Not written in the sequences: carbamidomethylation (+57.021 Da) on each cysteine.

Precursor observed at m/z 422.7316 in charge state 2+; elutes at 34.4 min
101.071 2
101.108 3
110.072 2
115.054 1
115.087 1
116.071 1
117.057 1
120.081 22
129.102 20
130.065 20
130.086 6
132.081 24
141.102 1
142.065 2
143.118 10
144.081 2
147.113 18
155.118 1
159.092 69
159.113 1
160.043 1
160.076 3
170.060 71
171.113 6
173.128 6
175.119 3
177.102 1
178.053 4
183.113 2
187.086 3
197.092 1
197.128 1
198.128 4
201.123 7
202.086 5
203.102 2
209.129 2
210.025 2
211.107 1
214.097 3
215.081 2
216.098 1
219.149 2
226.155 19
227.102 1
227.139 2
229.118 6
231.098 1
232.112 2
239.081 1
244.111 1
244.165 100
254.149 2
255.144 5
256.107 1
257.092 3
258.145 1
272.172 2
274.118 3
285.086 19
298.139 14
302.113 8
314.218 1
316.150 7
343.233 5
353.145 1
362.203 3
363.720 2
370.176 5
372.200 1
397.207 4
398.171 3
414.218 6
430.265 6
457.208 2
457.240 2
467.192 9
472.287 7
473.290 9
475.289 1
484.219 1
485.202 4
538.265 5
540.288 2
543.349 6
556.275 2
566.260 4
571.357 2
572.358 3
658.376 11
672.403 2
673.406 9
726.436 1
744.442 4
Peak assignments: 147.113 is y1+, 244.165 is y2+, 343.233 is y3+, 430.265 is y4+, 543.349 is y5+, 658.376 is y6+, 302.113 is b2+, 129.102 is y1-H2O+, 130.086 is y1-NH3+, 226.155 is y2-H2O+, 227.139 is y2-NH3+, 484.219 is b4-H2O+, 274.118 is a2+, 414.218 is precursor-NH3++, 298.139 is int DIS-H2O, 316.150 is int DIS, 101.108 is immonium K, 159.092 is immonium W
Rank 1: WDISVPK
Confidence: 0.99
Mods: none
Chemical formula: C40H61N9O11
Mass error: -0.5 ppm
Matched intensity: 46%
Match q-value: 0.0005

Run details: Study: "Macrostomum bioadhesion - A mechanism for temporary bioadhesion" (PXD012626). The sample originates from Macrostomum lignano. Cleaved with trypsin. Instrument = Q Exactive; fragmentation = HCD.